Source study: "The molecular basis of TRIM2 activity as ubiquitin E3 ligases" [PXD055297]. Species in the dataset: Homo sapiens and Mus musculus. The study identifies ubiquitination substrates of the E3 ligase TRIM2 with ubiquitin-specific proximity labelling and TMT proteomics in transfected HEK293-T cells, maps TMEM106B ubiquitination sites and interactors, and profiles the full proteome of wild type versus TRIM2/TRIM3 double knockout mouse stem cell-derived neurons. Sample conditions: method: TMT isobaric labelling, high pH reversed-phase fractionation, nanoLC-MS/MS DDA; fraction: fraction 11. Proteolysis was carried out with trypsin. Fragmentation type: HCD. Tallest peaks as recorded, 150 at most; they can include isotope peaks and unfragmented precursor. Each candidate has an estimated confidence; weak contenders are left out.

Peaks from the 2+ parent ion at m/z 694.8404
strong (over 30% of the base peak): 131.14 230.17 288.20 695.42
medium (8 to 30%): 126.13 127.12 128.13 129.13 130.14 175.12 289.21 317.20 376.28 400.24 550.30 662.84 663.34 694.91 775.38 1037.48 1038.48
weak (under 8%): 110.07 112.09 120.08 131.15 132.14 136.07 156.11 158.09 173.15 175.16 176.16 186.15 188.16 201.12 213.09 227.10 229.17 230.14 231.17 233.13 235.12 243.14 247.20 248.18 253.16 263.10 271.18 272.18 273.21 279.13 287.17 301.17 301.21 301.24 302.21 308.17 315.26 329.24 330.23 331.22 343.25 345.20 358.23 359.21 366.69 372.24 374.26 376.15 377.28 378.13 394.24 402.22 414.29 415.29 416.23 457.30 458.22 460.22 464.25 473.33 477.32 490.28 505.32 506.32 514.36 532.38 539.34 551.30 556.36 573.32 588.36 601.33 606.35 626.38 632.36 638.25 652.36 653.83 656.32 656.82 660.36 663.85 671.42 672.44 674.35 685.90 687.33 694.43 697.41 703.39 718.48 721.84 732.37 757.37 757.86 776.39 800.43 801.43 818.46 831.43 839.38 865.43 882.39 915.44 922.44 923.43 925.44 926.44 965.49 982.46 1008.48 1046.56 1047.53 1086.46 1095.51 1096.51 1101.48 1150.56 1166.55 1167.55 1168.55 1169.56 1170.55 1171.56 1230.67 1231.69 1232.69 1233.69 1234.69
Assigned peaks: [(112.09, "imm. R-NH3"), (120.08, "imm. F"), (126.13, "tag reporter"), (127.12, "tag reporter"), (128.13, "tag reporter"), (129.13, "tag reporter"), (130.14, "tag reporter"), (131.14, "tag reporter"), (132.14, "tag reporter M+1"), (136.07, "imm. Y"), (158.09, "y1-NH3"), (175.12, "y1"), (230.17, "whole tag"), (231.17, "whole tag M+1"), (271.18, "y2-NH3"), (288.20, "y2"), (289.21, "y2 M+1"), (317.20, "b1"), (376.15, "internal PYD"), (378.13, "internal DFD"), (400.24, "b2-CH4SO"), (550.30, "y4"), (551.30, "y4 M+1"), (638.25, "internal PYDFD"), (662.84, "precursor-CH4SO++"), (663.34, "precursor-CH4SO++ M+1"), (663.85, "precursor-CH4SO++ M+2"), (775.38, "b5-CH4SO"), (776.39, "b5-CH4SO M+1"), (839.38, "b5"), (922.44, "b6-CH4SO"), (925.44, "y7"), (926.44, "y7 M+1"), (1008.48, "y8-CH4SO"), (1037.48, "b7-CH4SO"), (1038.48, "b7-CH4SO M+1"), (1101.48, "b7"), (1150.56, "b8-CH4SO")]
Top hit: (+229.16)-SM(+15.99)PYDFDIR (95%)
Calculated mass: 1387.6645 Da; Bond coverage: 5 of 8; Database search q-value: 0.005; Neutral mass: 1387.666 Da; Order taken from the database: P3-D5, F6-D7